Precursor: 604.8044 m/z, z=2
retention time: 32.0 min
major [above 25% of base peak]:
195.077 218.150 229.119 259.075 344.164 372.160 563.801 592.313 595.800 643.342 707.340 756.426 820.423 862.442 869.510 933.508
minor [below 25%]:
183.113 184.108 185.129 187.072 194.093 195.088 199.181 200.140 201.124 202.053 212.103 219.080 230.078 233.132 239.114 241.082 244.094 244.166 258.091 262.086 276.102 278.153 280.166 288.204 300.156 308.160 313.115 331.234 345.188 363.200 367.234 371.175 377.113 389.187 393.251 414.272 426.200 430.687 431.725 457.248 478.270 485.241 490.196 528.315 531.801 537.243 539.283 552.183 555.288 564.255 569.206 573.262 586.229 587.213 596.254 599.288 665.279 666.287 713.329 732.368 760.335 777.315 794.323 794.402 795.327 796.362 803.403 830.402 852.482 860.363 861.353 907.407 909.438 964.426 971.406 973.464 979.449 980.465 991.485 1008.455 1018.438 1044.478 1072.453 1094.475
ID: QM(ox)LIDNM(ox)IAK
Confidence: confident, 99%
Not ruled out: n/a
Mods: oxidation on M2 and oxidation on M7 | Formula: C50H89N13O17S2 | Precursor mass error: +0.1 ppm | Explained intensity: 49% | Source protein: Ribonuclease Y (rny, Q8KEF5) | Neutral mass: 1207.594 Da | Residues the ladder does not order: Q1-M2, A9-K10
Ions assigned:
* 218.15 = y2
* 331.23 = y3
* 478.27 = y4
* 592.31 = y5
* 707.34 = y6
* 820.42 = y7
* 933.51 = y8
* 276.10 = b2
* 389.19 = b3
* 200.14 = y2-H2O
* 201.12 = y2-NH3
* 414.27 = y4-CH4SO
* 528.32 = y5-CH4SO
* 643.34 = y6-CH4SO
* 756.43 = y7-CH4SO
* 803.40 = y7-NH3
* 869.51 = y8-CH4SO
* 212.10 = b2-CH4SO
* 258.09 = b2-H2O
* 259.08 = b2-NH3
* 371.18 = b3-H2O
* 372.16 = b3-NH3
* 485.24 = b4-NH3
* 599.29 = b5-H2O
* 713.33 = b6-H2O
* 860.36 = b7-H2O
* 861.35 = b7-NH3
* 1044.48 = b9-H2O
* 595.80 = prec-H2O 2+
* 377.11 = internal DNM(ox)
* 490.20 = internal IDNM(ox)

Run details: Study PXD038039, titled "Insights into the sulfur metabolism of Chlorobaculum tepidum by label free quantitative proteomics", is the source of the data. Biological source: Chlorobaculum tepidum TLS. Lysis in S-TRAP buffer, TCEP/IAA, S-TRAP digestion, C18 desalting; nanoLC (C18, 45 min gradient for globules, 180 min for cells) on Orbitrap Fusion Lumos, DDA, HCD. Experimental condition: material: extracellular sulfur globules; time: 40 hours post incubation. The peptides come from proteins digested with trypsin. The technique used to fragment the peptides was HCD.